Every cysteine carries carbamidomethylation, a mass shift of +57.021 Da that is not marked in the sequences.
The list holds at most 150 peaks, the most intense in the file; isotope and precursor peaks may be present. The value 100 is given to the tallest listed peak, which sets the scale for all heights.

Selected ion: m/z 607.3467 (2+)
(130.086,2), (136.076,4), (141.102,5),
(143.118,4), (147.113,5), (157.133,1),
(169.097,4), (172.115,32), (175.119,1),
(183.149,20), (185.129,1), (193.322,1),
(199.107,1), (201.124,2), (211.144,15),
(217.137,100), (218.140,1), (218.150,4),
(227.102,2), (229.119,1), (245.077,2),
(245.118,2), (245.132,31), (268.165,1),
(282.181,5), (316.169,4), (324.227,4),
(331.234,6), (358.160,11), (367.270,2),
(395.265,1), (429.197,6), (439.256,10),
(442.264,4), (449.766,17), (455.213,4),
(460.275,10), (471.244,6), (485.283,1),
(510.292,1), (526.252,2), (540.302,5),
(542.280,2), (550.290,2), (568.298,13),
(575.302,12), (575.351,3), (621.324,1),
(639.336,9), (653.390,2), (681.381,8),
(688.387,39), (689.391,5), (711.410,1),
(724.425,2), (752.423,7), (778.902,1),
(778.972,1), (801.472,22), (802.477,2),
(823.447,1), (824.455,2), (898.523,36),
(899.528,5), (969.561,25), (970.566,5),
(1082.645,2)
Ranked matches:
1) MIAPIIDELAK - confident
Calculated monoisotopic mass: 1212.6788 Da
Precursor error: +0.0 ppm
Bond coverage: 10 of 10
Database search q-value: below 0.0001
Organism: Cajanus cajan
Neutral mass: 1212.679 Da
Matched peaks: 130.09 y1-NH3, 141.10 internal AP-CO, 147.11 y1, 157.13 internal IA-CO, 169.10 internal AP, 183.15 internal PI-CO, 185.13 internal IA, 201.12 y2-NH3, 211.14 internal PI, 217.14 a2, 218.14 a2 isotope, 218.15 y2, 229.12 internal ID, 245.08 internal DE, 245.13 b2, 282.18 internal IAP, 316.17 b3, 324.23 internal PII, 331.23 y3, 358.16 internal IDE, 395.27 internal IAPI, 429.20 internal DELA, 439.26 internal PIID, 442.26 y4-H2O, 449.77 y8++, 460.28 y4, 471.24 internal IIDE, 485.28 y9++, 568.30 internal PIIDE, 575.30 y5, 681.38 internal PIIDEL, 688.39 y6, 689.39 y6 isotope, 801.47 y7, 802.48 y7 isotope, 898.52 y8, 899.53 y8 isotope, 969.56 y9, 970.57 y9 isotope, 1082.65 y10

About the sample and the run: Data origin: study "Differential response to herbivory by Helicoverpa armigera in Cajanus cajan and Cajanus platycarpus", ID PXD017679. Origin (species): Cajanus cajan. The sample: material: leaf. Enzyme: trypsin. Which instrument? Q Exactive HF.